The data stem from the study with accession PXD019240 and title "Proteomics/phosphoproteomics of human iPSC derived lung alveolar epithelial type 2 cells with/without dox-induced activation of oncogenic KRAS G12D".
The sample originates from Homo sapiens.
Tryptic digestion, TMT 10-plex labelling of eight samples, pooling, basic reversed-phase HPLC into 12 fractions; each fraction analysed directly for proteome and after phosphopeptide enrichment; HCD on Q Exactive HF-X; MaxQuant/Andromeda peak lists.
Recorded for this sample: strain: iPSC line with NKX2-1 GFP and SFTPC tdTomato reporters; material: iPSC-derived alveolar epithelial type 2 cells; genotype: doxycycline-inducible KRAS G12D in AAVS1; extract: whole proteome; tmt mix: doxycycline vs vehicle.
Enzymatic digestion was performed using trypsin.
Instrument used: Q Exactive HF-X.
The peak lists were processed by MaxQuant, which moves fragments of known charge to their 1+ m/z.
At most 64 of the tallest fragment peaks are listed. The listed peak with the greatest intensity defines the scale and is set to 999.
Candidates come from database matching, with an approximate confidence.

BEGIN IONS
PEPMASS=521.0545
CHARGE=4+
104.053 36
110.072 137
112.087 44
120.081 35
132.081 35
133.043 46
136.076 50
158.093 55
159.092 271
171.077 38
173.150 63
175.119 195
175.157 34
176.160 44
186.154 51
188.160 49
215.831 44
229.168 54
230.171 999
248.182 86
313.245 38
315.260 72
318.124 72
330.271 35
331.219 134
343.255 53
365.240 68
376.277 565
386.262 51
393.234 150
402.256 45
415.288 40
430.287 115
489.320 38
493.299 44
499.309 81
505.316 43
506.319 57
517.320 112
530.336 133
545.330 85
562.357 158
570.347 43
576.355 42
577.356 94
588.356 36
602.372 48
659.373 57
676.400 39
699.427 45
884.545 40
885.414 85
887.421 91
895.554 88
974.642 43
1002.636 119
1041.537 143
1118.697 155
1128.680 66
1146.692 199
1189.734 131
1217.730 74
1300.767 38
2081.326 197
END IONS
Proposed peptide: [+229.1629]-TVSAGK[+229.1629]GSATSNWK[+229.1629] (confidence 99%)
Modified residues: a TMT 6/10/11-plex tag on the N-terminus, a TMT 6/10/11-plex tag on K6 and a TMT 6/10/11-plex tag on K14
Elemental formula: C83[13C]12H156N21[15N]3O27
Monoisotopic mass: 2080.1885 Da
Error: +0.2 ppm
Share of listed intensity explained: 57%
Bonds covered: 11 of 13
Source protein: Transcriptional repressor p66-alpha (GATAD2A, Q86YP4)
Protein positions: 571-584
Species: Homo sapiens
Precursor neutral mass: 2080.189 Da
Annotated peaks: 230.17 -> cleaved tag; 376.28 -> y1; 159.09 -> imm W; 1146.69 -> b8; 562.36 -> y2; 1118.70 -> a8; 331.22 -> b1; 530.34 -> b7^2; 1189.73 -> a9; 1002.64 -> b6; 430.29 -> b2; 517.32 -> b3; 545.33 -> y2-17; 499.31 -> b3-18; 1217.73 -> b9; 1128.68 -> b8-18; 659.37 -> y3-17; 974.64 -> a6; 570.35 -> b4-18; 676.40 -> y3; 1300.77 -> b10-18; 489.32 -> a3; 588.36 -> b4